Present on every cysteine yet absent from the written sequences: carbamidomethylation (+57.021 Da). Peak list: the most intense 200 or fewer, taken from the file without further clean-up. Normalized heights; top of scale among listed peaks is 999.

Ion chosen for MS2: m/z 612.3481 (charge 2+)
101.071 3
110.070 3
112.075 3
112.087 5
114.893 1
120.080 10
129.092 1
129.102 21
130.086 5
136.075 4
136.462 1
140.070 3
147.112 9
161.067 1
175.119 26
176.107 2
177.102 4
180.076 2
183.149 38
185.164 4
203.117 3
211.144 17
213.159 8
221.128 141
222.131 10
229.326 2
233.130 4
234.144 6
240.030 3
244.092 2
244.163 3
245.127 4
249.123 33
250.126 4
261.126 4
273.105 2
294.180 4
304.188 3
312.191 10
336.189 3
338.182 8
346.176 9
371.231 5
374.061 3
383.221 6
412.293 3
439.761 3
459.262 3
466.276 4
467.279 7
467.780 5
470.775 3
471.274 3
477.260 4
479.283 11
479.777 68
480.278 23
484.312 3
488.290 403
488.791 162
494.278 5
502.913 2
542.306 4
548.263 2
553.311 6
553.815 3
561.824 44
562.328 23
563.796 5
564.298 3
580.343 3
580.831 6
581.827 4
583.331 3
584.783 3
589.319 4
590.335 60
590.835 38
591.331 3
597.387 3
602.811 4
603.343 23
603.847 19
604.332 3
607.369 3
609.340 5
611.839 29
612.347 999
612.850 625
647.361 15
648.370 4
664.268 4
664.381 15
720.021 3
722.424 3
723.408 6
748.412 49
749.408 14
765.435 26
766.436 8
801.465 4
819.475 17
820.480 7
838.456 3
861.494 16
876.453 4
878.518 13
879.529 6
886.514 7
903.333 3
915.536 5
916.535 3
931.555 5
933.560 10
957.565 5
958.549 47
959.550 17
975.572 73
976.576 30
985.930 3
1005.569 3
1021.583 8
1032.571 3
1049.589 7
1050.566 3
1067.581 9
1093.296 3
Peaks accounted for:
y1 +R	175.12
y2 +Y	338.18
y3 +R	494.28
y4 +L	607.37
y6 +TG	765.44
y6(2+)	383.22
y7 +I	878.52
y7(2+)	439.76
y8 +P	975.57
y8(2+)	488.29
y9(2+) +F	561.82
b2 +TF	249.12
b3 +P	346.18
b4 +I	459.26
b8	886.51
y3-NH3	477.26
y4-NH3	590.34
y5-NH3	647.36
y6-NH3	748.41
y7-NH3	861.49
y8-H2O	957.57
y8-NH3	958.55
y8-H2O(2+)	479.28
y8-NH3(2+)	479.78
y9-NH3(2+)	553.31
a2	221.13
precursor-H2O(2+)	603.34
precursor(2+)	612.35
internal PI-CO	183.15
internal PI	211.14
internal FP	245.13
internal PIT-H2O	294.18
internal PIT	312.19
imm. R-NH3	112.09
imm. F	120.08
imm. Y	136.08
a2+i	222.13
b2+i	250.13
y8-NH3(2+)+i	480.28
y8(2+)+i	488.79
y9-NH3(2+)+i	553.82
y9(2+)+i	562.33
precursor-H2O(2+)+i	603.85
precursor(2+)+i	612.85
y5-NH3+i	648.37
y6+i	766.44
y7+i	879.53
y8-NH3+i	959.55
y8+i	976.58
Possible peptides:
1. TFPITGLRYR	99%
Modifications: none
Elemental formula: C57H90N16O14
Calculated monoisotopic mass: 1222.6822 Da
Share of listed intensity explained: 88%
Neutral mass: 1222.682 Da
Stretches of unproven order: T5-G6

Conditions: Peptides were fragmented with HCD. Material: synthetic peptides.